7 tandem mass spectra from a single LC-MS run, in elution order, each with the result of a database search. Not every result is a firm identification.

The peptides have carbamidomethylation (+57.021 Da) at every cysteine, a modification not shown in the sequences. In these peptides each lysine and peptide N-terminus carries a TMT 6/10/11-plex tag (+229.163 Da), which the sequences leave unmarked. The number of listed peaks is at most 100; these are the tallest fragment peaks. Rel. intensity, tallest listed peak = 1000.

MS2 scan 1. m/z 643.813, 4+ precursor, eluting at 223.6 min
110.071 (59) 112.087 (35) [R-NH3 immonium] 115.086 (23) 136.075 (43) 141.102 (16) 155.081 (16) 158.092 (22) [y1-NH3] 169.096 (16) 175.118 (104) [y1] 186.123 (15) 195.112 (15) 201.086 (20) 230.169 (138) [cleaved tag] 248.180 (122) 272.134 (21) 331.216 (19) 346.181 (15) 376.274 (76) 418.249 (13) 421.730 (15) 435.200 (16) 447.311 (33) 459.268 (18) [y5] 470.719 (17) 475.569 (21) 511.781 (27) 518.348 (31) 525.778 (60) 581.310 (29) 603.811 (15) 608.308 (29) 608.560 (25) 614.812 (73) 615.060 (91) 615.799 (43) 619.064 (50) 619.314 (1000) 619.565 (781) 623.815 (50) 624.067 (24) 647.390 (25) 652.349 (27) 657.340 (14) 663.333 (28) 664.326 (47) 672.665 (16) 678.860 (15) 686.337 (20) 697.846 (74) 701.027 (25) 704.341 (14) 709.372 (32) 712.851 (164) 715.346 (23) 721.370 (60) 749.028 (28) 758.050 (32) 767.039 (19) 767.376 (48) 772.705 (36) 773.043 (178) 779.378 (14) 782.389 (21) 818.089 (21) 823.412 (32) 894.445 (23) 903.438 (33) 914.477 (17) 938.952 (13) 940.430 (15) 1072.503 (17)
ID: PDDDEVM[+15.9949]PDLTPTALDAAAAAAR via the M+1 peak [0.25]; else DWAACSLPGGGAAAGSAAAAAAAPSGR via the M+1 peak [0.05]; else other [0.70]
More than one sequence is compatible with the scan.

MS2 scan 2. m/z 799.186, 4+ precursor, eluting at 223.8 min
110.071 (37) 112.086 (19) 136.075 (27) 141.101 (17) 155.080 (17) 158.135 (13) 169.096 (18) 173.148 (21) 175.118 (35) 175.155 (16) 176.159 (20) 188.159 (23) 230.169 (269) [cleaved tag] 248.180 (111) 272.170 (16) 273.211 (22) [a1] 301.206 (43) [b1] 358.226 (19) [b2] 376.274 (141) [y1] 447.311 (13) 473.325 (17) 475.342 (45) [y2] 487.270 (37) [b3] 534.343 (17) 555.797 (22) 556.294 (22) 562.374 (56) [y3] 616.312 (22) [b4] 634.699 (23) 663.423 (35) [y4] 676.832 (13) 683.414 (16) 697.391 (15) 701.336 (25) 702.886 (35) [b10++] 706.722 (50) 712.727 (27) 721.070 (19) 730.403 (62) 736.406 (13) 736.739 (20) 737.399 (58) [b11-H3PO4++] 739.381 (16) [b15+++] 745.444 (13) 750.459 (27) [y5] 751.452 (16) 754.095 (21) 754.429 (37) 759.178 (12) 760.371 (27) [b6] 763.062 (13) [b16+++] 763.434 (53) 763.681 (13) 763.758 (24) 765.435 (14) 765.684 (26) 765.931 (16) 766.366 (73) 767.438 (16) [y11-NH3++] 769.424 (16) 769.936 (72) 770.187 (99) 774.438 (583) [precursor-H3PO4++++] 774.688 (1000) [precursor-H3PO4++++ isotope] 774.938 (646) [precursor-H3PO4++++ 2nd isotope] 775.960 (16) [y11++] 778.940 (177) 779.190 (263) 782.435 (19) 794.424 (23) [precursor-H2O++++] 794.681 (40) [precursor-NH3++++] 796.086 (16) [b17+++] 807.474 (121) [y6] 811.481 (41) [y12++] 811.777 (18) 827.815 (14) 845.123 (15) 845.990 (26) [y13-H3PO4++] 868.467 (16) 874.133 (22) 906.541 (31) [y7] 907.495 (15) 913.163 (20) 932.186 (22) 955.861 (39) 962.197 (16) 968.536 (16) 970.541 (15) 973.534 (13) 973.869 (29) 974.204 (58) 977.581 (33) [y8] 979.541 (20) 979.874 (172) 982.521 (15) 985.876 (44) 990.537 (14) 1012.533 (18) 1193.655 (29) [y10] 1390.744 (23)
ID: AGEEGSTSVKS[+79.9663]AKSEAVGSTSVK via the M+1 peak [0.90]; else AGEEGSTS[+79.9663]VKSAKSEAVGSTSVK via the M+1 peak [0.05]
These differ only in where the modification sits.

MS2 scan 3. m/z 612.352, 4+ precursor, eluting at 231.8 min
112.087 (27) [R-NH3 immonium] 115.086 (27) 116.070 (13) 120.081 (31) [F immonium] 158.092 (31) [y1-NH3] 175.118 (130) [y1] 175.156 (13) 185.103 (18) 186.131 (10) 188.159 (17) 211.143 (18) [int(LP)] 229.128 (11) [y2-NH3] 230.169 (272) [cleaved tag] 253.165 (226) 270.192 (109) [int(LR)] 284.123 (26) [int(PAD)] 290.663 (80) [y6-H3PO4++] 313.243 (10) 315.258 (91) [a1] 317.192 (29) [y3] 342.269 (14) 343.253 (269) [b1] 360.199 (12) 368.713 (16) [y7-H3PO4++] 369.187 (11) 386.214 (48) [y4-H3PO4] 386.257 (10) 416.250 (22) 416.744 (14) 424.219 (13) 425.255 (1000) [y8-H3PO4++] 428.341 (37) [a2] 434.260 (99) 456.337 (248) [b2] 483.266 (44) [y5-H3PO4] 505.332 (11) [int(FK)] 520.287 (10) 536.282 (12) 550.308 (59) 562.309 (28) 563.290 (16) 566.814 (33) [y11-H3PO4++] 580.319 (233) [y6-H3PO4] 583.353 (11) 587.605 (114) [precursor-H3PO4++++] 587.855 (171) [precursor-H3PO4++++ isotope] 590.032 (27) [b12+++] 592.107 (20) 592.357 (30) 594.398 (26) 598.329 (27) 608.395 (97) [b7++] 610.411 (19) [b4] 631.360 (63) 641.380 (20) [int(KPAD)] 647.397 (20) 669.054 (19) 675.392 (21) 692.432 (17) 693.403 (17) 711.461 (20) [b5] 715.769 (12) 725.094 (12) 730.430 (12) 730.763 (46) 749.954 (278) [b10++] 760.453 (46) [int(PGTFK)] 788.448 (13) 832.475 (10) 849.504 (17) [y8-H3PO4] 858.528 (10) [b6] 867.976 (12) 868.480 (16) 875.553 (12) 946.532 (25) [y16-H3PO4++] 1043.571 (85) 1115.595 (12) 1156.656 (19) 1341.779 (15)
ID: LLPGTFKPADLRPPS[+79.9663]AAR via the M+1 peak [0.99]

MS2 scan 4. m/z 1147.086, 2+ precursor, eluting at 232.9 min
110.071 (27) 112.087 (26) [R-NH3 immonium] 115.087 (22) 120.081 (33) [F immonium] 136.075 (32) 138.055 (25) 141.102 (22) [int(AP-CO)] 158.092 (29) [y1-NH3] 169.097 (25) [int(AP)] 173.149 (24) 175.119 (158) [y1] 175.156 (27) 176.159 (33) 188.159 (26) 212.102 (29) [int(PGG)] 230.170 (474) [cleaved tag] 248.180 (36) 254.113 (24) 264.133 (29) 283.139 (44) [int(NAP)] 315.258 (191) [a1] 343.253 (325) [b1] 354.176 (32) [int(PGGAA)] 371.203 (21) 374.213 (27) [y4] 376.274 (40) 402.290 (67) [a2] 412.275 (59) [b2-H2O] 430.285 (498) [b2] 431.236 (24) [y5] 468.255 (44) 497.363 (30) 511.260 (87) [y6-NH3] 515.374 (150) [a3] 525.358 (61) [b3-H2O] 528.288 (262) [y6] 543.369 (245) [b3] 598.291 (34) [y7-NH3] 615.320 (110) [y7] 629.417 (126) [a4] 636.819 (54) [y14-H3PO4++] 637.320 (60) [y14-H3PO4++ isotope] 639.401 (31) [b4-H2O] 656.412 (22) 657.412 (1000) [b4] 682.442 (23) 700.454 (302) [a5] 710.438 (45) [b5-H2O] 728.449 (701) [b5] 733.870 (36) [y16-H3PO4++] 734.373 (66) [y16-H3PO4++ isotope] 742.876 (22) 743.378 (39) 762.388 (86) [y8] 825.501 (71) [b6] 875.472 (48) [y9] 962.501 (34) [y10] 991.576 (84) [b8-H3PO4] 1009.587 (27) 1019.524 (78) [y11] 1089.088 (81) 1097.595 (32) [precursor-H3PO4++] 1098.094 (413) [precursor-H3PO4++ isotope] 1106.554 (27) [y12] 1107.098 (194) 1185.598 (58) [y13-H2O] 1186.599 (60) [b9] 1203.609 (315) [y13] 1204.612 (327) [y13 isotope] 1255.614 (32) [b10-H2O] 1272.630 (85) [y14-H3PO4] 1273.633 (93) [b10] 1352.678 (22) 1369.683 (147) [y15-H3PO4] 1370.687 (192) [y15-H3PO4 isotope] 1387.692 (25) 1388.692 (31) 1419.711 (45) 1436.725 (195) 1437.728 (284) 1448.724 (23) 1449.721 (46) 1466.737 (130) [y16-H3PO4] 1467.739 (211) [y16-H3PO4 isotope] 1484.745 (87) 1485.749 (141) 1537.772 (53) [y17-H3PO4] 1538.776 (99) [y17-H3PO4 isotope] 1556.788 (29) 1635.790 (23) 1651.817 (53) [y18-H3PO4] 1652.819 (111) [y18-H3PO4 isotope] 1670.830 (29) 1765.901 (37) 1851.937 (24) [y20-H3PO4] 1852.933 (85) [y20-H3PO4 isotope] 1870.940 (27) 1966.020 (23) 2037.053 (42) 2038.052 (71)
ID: LSINAPPS[+79.9663]PSGSLFSPGGAAR via the M+1 peak [0.99]

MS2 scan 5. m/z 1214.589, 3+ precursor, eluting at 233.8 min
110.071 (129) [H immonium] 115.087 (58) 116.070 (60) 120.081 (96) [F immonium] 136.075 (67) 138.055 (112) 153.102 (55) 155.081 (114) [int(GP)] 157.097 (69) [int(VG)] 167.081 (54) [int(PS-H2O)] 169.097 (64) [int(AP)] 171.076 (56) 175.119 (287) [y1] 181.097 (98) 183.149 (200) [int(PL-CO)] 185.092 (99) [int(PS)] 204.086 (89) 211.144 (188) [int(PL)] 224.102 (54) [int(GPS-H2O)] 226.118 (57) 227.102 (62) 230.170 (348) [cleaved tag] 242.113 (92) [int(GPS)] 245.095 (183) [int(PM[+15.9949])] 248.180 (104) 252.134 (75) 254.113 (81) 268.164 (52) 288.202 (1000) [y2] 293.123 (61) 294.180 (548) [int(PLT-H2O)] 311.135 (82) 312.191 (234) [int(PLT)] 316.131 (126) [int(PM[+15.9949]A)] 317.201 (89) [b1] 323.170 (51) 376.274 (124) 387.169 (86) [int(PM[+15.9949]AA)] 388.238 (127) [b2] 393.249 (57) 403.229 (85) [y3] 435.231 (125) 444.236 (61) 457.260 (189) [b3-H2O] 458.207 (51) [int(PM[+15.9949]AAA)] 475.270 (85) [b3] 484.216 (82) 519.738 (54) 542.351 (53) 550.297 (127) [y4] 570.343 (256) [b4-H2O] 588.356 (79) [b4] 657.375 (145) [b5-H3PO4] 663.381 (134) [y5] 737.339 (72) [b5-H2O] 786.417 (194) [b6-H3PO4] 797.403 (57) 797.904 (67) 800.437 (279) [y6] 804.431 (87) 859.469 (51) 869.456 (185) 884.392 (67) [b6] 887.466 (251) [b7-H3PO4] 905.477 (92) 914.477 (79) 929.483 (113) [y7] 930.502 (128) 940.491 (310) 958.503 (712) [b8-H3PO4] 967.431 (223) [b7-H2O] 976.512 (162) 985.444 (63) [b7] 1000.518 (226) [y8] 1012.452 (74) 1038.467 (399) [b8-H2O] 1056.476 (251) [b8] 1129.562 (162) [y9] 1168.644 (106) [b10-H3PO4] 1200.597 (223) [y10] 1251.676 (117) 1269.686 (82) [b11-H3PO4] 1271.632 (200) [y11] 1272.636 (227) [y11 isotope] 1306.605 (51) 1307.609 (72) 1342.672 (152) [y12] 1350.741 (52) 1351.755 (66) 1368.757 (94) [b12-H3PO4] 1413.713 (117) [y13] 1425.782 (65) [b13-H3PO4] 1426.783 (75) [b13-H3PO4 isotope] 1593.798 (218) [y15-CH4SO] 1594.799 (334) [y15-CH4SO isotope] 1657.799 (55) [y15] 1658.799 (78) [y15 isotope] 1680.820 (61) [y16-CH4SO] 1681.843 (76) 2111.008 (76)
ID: SASLS[+79.9663]ETAPLTVGPSSTSPM[+15.9949]AAAAEAEHLFDLR via the M+2 peak [0.95]

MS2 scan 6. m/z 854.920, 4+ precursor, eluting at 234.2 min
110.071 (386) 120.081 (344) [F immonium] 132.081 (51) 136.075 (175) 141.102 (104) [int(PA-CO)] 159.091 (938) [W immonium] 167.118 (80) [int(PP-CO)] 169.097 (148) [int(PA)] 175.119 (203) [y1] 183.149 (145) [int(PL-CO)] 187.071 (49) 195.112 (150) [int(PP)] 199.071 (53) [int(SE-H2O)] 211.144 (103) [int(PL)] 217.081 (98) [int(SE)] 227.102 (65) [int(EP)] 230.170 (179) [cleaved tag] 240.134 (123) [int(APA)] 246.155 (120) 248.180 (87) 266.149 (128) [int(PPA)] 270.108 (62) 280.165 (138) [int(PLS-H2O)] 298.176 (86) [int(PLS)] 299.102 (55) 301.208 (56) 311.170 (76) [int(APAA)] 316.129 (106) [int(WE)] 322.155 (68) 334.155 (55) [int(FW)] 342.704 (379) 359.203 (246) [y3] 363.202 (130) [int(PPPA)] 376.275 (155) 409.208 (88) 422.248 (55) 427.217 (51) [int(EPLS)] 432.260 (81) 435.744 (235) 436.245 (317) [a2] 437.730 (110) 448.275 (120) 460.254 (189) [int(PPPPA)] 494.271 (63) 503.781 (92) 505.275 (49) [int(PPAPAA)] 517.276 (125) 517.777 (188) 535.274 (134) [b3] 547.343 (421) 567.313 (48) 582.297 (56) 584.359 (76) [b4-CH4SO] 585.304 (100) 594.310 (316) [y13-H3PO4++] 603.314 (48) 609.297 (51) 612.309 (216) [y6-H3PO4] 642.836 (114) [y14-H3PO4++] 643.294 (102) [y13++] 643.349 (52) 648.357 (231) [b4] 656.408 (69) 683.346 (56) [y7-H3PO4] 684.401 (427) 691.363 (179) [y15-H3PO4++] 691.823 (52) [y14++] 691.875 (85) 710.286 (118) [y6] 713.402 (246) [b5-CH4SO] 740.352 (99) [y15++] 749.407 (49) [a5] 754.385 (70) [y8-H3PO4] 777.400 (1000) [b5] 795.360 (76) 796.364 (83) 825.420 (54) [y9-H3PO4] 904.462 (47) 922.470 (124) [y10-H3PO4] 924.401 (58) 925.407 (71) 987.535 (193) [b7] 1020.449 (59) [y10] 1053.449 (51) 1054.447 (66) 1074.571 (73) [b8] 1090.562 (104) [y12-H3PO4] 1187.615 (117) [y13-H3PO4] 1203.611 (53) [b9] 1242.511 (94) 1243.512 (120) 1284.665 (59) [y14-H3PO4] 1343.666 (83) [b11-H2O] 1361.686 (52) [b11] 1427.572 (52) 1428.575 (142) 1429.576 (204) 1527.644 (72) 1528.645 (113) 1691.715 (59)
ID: SM[+15.9949]ALEPLSEASFWELPPPPAPAAAPSS[+79.9663]PSR via the M+1 peak [0.80]; else SM[+15.9949]ALEPLSEASFWELPPPPAPAAAPS[+79.9663]SPSR via the M+1 peak [0.15]
These differ only in where the modification sits.

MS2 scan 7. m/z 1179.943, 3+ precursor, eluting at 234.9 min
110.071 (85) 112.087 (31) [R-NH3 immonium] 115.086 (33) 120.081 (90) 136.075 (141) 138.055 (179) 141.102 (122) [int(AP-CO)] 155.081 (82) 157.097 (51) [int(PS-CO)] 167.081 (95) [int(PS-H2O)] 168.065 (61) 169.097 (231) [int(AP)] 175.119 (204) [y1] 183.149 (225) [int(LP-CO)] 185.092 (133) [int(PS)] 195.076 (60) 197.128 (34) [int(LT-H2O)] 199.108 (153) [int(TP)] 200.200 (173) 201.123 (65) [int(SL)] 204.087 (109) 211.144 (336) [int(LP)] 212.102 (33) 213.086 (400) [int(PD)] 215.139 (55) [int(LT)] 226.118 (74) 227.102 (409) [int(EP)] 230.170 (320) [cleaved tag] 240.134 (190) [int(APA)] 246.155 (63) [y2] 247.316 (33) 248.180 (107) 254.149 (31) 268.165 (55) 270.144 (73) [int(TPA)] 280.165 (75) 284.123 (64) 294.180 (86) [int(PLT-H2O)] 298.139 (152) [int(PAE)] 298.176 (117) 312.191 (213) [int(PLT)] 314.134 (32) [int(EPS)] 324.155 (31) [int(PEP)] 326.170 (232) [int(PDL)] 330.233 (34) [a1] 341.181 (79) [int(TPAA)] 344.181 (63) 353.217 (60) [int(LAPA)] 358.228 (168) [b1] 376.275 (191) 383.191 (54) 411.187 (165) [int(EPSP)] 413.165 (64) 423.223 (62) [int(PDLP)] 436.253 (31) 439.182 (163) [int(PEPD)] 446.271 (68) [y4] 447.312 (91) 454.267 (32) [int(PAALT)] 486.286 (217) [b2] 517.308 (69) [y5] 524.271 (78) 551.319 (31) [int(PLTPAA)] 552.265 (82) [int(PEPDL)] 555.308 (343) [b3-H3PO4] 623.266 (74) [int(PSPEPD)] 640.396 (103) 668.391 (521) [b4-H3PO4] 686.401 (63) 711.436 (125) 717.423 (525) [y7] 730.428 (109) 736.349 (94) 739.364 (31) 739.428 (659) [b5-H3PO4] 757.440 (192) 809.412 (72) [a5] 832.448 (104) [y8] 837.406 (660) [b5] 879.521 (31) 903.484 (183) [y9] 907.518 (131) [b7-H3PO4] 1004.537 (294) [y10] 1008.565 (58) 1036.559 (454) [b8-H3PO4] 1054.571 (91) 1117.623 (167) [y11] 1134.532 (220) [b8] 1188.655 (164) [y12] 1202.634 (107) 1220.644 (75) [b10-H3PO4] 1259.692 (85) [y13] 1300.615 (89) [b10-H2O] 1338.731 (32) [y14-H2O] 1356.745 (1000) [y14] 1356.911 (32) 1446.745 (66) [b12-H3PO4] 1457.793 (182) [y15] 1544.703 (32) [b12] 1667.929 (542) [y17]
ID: QQS[+79.9663]LAPAEPSPEPDLPLTPAALTADSLASLAR via the M+1 peak [0.99]

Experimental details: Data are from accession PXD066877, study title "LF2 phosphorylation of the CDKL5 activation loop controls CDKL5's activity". Sampled organism(s): Chlamydomonas reinhardtii. Conditions of this sample: method: TMT 6-plex, Q Exactive Plus. Peptides were generated by digestion with trypsin. Which fragmentation method? HCD.